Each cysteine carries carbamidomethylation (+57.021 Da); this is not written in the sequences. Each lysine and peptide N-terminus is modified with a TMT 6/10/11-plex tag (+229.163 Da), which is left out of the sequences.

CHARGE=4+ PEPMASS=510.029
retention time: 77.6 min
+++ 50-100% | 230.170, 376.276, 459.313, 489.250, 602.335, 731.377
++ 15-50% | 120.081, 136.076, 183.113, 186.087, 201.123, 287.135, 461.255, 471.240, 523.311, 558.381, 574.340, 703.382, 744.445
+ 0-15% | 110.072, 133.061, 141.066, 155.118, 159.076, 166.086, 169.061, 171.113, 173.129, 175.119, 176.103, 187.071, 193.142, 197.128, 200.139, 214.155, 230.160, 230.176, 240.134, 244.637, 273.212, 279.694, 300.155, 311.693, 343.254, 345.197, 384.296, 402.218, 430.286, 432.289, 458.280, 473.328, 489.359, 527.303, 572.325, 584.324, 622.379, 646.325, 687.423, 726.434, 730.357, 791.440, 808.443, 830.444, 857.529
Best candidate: DGSLEVTGQLGEVM(ox)K
How sure: very strong
Mods: oxidation on M14; Chemical formula: C81[13C]8H151N19[15N]2O30S; Calculated monoisotopic mass: 2036.0866 Da; Matched intensity: 78%; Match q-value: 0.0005; Taxon: Homo sapiens; Residues whose order the peaks leave open: T7-L10, G11-E12
Peaks accounted for: 376.276: y1 | 523.311: y2 | 622.379: y3 | 311.693: y3^2 | 808.443: y5 | 345.197: b1 | 402.218: b2 | 489.250: b3 | 602.335: b4 | 731.377: b5 | 830.444: b6 | 459.313: y2-64 | 558.381: y3-64 | 279.694: y3-64^2 | 687.423: y4-64 | 744.445: y5-64 | 857.529: y6-64 | 471.240: b3-18 | 584.324: b4-18 | 461.255: a3 | 574.340: a4 | 703.382: a5 | 141.066: internal TG-18 | 159.076: internal TG | 169.061: internal GE-18 | 171.113: internal LG | 173.129: internal SL-28 | 183.113: internal SL-18 | 186.087: internal GQ | 187.071: internal GE | 201.123: internal SL | 287.135: internal TGQ | 300.155: internal LGE | 230.170: tag ion

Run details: Sample organism: Homo sapiens. Sample conditions: run type: fraction series; material: cells; fraction: 3. The digesting enzyme was trypsin. MS2 spectra: HCD, acquired on Q Exactive HF.